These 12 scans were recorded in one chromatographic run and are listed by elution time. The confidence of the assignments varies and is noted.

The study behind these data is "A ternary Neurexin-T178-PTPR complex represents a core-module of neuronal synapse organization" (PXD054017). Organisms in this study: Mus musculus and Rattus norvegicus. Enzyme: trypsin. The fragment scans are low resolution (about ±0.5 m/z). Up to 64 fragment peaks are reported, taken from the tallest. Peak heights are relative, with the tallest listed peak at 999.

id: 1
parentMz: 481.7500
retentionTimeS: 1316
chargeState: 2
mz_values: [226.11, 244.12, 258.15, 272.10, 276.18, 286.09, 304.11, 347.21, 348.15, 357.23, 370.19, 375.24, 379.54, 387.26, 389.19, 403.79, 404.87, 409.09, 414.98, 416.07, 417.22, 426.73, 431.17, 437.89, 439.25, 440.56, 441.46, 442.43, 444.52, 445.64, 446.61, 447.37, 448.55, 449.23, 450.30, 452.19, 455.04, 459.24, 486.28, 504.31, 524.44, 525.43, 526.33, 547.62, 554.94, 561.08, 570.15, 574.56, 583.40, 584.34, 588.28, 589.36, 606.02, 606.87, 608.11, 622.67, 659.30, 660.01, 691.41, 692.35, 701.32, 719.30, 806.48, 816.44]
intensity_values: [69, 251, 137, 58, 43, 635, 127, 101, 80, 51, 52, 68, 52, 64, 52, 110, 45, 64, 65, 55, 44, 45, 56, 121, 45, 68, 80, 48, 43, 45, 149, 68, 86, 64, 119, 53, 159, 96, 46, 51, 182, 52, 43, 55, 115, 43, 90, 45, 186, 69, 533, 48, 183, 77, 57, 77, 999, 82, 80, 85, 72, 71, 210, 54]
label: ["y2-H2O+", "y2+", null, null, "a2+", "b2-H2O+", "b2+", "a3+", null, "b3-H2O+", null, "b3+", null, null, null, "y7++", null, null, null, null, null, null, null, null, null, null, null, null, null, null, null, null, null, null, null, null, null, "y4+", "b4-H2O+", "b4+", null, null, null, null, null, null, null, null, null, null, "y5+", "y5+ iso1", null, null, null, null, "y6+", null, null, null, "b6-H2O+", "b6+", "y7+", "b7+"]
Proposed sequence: [+27.9949]-KFAESQPK
Conf.: 70%
Alternative assignments: K[+27.9949]FAESQPK, probability 20%
Positional isomers that this scan does not fully resolve.

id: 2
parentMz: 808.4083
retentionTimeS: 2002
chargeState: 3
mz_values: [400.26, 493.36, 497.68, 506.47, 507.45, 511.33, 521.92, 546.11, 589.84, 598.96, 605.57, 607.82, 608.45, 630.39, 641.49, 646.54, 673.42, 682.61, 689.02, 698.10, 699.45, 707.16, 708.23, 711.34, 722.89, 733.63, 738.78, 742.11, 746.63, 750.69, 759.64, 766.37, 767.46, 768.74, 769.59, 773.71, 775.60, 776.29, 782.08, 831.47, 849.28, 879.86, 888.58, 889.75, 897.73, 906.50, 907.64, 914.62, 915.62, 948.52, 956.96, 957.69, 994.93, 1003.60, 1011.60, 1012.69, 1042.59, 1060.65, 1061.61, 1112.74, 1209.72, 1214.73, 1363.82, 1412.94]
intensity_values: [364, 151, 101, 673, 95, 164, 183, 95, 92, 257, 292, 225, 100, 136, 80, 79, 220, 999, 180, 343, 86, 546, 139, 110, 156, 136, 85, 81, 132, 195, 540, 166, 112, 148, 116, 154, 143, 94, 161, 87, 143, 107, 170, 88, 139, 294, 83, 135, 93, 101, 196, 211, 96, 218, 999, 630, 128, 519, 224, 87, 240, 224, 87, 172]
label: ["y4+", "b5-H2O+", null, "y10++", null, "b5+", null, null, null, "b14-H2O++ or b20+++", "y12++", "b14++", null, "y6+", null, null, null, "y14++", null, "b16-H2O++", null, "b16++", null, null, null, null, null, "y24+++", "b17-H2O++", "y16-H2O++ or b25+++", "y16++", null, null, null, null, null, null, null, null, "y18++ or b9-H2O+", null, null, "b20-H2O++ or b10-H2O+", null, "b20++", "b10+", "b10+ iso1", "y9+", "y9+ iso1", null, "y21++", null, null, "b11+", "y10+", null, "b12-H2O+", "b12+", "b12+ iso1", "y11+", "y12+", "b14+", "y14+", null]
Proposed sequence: EAGPRPPGSGPGPGPTPGAK[+27.9949]TEPGAR
Conf.: 75%
Alternative assignments: EAGPRPPGSGPGPGPTPGAKT[+27.9949]EPGAR, probability 10%
Positional isomers that this scan does not fully resolve.

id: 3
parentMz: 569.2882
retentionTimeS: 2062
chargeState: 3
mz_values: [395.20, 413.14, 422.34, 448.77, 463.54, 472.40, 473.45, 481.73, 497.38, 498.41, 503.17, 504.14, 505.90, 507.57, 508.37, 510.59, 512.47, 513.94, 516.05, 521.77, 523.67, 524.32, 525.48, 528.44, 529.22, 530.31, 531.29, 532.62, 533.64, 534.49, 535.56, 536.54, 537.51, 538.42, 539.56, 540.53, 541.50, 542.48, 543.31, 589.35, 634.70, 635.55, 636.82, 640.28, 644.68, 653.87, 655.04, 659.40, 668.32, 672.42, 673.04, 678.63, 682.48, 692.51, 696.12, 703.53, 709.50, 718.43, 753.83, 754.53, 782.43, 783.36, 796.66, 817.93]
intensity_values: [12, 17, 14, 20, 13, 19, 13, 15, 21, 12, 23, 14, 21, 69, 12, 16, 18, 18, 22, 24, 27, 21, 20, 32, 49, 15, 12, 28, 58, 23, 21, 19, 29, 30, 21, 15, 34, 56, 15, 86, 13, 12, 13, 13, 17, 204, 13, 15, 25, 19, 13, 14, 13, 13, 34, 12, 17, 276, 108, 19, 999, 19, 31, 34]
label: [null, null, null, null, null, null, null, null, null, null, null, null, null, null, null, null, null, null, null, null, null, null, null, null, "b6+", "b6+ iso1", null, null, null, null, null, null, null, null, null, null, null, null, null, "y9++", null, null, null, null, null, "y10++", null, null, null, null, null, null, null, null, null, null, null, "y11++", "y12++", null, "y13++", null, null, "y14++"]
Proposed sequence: AAGAEEYAQQEVVK[+57.0215]R
Conf.: 45%
Alternative assignments: AAGAEEYAQQE[+57.0215]VVKR, probability 25%
Positional isomers that this scan does not fully resolve.

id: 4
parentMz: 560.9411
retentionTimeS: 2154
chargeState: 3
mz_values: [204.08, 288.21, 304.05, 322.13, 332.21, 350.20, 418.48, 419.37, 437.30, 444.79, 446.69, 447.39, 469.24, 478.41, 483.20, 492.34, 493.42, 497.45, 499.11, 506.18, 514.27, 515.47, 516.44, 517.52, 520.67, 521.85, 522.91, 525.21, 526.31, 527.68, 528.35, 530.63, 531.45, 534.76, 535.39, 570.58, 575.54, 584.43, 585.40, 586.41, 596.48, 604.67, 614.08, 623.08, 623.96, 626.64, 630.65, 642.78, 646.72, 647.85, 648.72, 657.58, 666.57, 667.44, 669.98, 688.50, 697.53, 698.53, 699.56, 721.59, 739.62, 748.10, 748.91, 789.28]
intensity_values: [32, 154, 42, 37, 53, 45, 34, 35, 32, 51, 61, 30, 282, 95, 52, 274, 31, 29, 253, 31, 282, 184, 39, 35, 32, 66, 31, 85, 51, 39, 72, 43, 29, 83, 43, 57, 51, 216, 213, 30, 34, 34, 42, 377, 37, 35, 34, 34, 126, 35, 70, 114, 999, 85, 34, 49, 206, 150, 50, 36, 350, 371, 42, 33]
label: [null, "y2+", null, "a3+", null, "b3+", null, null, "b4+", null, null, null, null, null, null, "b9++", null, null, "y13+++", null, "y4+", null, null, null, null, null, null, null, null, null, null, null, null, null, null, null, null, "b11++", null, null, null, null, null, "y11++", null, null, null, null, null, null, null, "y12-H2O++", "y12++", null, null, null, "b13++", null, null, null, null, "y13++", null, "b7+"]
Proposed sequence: [+27.9949]-ASYSSQHGHLAPELR
Conf.: 80%
Alternative assignments: AS[+27.9949]YSSQHGHLAPELR, probability 10%
Positional isomers that this scan does not fully resolve.

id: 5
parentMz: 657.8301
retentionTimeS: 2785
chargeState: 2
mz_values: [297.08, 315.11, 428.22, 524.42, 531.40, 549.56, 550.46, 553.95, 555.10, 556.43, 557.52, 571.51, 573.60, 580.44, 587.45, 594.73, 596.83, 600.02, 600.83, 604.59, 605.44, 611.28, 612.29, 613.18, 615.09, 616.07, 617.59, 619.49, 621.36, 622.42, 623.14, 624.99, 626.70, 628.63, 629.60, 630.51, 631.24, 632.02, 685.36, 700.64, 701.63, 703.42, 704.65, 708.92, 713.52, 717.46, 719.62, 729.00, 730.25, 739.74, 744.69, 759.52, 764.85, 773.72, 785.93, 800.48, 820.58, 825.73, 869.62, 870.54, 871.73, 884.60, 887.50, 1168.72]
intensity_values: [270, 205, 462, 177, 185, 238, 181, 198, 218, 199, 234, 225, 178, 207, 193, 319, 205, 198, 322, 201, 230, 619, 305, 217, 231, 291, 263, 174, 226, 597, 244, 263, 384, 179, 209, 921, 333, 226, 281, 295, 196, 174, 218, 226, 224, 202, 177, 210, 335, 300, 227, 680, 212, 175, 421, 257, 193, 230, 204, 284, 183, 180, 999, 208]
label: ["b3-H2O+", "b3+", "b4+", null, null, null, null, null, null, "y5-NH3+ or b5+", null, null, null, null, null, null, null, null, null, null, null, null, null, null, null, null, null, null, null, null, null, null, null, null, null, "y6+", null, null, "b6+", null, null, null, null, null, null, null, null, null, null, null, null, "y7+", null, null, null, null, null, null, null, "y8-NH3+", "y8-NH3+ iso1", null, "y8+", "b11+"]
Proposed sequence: [+27.9949]-DGNIQEGDVVLK
Conf.: 85%
Share of listed intensity explained: 26%
Bond coverage: 5 of 11
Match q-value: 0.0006

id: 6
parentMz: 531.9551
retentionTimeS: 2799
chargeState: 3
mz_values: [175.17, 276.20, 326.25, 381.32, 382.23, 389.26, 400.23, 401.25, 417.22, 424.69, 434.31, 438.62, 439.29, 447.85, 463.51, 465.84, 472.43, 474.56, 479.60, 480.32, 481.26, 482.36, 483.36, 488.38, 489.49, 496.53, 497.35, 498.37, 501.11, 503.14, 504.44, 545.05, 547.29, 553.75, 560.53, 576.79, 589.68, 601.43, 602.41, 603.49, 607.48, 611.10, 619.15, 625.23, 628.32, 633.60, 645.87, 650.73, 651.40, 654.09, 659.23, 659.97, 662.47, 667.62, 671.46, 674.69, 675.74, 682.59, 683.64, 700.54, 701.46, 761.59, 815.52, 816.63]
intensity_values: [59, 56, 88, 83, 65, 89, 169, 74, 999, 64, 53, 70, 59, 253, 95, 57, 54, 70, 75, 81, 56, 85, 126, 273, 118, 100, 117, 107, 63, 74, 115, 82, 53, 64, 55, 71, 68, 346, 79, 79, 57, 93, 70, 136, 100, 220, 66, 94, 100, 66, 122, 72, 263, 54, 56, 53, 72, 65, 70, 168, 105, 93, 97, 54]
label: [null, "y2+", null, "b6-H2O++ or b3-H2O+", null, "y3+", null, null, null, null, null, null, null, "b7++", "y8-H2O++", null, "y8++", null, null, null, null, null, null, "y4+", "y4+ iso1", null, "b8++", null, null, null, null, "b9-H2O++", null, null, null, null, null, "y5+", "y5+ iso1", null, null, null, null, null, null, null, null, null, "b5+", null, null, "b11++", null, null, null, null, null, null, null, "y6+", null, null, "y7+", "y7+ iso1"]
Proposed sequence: [+27.9949]-LKEHDQDVLVLEK
Conf.: 75%

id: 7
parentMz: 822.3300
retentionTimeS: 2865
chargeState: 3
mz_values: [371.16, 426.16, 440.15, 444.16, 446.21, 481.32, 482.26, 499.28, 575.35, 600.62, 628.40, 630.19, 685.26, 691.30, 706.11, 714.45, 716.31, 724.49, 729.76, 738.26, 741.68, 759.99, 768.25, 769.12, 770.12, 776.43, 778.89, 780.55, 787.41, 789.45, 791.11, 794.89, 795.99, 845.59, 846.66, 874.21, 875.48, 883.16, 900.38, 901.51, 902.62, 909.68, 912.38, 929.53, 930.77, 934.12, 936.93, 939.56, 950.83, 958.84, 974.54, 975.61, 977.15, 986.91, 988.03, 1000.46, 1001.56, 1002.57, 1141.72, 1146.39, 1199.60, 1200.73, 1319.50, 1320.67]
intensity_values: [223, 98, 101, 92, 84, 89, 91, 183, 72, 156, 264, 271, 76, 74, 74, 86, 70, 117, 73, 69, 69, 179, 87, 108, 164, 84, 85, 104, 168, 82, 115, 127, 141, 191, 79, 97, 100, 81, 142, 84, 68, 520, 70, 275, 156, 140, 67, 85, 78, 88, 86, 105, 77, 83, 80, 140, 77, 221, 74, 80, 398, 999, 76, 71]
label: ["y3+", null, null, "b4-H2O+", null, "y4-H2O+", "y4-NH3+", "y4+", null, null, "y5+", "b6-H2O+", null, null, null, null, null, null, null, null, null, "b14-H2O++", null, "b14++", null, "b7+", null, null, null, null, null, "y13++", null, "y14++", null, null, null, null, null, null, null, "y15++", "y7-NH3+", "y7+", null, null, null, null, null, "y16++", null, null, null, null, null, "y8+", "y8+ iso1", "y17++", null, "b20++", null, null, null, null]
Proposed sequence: [+27.9949]-SADC[+57.0215]SVQTDDEDNADWEQPVR
Conf.: 50%
Alternative assignments: S[+27.9949]ADC[+57.0215]SVQTDDEDNADWEQPVR, probability 20%; SADC[+57.0215]S[+27.9949]VQTDDEDNADWEQPVR, probability 5%
Positional isomers that this scan does not fully resolve.

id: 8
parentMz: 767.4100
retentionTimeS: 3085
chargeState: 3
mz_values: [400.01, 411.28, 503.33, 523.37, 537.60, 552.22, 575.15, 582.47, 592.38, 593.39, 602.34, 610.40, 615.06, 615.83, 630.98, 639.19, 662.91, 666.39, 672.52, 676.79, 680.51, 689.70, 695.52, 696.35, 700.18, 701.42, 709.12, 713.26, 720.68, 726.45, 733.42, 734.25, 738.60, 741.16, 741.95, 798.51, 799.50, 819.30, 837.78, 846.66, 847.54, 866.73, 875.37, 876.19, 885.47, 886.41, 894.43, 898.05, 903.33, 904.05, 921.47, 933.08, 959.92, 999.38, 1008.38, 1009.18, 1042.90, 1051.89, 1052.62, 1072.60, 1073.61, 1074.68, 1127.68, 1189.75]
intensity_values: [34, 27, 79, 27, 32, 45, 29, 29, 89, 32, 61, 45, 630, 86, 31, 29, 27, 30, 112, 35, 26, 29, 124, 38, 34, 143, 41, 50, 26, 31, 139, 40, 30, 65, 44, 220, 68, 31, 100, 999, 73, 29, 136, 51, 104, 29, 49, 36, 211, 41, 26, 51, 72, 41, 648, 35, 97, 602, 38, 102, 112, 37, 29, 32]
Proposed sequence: not identified

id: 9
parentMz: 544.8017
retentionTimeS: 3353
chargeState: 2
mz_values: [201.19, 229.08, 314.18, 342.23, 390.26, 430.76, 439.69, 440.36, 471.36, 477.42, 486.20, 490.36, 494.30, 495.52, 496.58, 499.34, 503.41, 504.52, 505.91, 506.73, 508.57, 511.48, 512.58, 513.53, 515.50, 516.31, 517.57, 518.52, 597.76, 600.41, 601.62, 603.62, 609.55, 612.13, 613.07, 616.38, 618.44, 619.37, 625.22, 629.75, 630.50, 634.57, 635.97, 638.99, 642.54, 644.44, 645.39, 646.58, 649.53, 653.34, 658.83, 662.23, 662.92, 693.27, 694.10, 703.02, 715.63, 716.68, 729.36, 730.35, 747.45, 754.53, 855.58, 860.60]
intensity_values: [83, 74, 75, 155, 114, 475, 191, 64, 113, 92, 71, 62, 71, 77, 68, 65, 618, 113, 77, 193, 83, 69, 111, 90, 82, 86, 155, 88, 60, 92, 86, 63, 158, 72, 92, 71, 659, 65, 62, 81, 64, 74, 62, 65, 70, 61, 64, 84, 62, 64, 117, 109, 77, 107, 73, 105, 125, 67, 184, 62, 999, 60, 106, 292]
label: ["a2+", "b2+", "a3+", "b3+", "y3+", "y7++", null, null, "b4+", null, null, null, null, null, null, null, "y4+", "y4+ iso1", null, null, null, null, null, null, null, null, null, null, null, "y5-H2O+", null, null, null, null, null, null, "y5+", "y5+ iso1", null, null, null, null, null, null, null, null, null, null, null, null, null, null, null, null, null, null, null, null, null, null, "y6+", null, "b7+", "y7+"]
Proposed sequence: [+27.9949]-SILEDLRSK
Conf.: 70%
Alternative assignments: S[+27.9949]ILEDLRSK, probability 15%
Positional isomers that this scan does not fully resolve.

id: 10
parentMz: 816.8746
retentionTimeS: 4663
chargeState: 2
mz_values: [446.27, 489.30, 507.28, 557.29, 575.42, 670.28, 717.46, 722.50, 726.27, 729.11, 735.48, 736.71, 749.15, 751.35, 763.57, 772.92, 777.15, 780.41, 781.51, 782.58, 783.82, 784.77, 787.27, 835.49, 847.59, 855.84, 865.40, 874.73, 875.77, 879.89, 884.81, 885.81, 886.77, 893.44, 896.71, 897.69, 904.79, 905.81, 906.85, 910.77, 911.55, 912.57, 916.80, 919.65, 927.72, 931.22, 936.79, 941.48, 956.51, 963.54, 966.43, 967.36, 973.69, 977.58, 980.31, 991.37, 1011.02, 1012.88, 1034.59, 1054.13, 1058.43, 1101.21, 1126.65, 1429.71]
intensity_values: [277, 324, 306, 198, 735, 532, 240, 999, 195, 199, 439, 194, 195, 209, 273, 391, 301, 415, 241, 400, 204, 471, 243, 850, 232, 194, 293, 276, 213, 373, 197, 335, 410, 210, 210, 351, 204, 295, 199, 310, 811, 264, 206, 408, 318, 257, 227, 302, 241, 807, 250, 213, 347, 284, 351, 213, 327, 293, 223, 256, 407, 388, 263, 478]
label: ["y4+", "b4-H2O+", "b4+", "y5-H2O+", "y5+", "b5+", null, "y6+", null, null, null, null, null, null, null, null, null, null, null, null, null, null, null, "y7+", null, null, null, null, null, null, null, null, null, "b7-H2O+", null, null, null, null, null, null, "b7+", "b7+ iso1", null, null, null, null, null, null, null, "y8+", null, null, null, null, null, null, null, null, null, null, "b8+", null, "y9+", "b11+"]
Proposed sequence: [+27.9949]-FTDDYQLFEELGK
Conf.: 85%
Share of listed intensity explained: 35%
Bond coverage: 7 of 12
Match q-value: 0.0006

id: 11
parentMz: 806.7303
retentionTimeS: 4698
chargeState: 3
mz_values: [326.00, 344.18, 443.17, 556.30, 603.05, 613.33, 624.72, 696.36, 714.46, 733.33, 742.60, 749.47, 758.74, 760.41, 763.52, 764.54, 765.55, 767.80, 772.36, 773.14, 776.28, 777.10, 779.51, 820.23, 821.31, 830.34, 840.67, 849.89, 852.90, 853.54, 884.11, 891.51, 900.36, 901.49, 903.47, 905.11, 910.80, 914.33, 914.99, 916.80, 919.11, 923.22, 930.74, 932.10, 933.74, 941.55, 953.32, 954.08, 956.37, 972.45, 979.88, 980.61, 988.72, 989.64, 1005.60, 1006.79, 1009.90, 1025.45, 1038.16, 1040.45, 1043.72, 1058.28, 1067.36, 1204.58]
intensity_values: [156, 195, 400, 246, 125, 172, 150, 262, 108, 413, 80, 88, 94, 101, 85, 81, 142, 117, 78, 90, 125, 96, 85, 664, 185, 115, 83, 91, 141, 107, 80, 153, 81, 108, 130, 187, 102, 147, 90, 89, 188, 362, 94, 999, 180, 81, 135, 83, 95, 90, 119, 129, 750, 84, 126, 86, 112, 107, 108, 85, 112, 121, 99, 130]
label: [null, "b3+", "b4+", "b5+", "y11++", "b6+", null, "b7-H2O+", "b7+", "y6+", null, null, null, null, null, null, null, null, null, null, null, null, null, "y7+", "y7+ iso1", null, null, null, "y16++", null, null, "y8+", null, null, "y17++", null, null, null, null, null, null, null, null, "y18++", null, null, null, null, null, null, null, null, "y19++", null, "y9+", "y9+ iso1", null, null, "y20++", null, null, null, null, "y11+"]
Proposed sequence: [+27.9949]-VSEVIGTVSNTVAQNASPTSWDK
Conf.: 90%
Share of listed intensity explained: 51%
Bond coverage: 10 of 22
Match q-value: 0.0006

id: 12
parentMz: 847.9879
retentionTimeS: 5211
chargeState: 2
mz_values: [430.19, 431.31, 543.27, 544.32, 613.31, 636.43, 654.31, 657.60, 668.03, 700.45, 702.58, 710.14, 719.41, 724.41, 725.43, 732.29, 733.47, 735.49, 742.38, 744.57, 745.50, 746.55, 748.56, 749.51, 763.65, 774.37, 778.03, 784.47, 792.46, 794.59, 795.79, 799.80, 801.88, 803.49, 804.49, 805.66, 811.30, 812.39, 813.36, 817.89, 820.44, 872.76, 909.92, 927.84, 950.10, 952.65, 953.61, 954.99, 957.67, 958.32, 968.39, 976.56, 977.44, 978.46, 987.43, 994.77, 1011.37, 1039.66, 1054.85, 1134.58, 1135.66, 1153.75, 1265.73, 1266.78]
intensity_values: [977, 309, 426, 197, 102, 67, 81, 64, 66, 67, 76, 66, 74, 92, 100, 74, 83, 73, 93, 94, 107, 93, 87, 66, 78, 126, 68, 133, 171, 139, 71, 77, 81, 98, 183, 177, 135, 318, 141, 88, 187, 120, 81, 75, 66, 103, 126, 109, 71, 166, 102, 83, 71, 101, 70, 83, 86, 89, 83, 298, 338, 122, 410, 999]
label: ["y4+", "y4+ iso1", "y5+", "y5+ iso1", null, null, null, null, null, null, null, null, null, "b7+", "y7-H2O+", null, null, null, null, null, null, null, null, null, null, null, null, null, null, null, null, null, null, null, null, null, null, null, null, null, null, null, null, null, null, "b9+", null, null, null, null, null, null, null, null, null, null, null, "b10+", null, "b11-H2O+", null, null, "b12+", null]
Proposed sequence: [+27.9949]-ILGIEVAVESLLPSAR
Conf.: 40%